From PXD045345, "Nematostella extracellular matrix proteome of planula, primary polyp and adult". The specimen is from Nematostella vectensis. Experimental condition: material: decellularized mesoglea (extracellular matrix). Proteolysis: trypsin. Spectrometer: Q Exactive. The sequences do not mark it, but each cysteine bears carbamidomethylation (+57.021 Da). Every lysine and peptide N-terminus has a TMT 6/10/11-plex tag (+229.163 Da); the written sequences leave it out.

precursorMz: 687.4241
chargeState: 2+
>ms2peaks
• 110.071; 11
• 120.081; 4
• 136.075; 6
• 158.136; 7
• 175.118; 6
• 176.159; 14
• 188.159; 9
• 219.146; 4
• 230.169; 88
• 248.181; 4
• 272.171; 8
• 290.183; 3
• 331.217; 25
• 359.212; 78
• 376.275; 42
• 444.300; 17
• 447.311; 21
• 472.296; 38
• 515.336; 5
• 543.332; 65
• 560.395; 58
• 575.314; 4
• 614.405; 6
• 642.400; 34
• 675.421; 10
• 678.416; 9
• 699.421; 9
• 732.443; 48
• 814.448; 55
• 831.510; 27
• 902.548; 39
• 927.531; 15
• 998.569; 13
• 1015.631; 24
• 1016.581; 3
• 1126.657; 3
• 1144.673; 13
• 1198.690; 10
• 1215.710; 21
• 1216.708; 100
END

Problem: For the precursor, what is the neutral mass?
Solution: 1372.834 Da, found by subtracting 1.00728 from the m/z and multiplying the difference by 2.

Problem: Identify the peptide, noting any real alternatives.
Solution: {"EIAVGDLAK": 0.99}

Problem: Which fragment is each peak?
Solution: intact tag 230.169 | a(1) 331.217 | b(1) 359.212 | y(1) 376.275 | a(2) 444.300 | y(2) 447.311 | b(2) 472.296 | a(3) 515.336 | b(3) 543.332 | y(3) 560.395 | a(4) 614.405 | b(4) 642.400 | y(4) 675.421 | p-18(2+) 678.416 | b(5) 699.421 | y(5) 732.443 | b(6) 814.448 | y(6) 831.510 | y(7) 902.548 | b(7) 927.531 | b(8) 998.569 | y(8) 1015.631

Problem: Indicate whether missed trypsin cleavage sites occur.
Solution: Count: 0.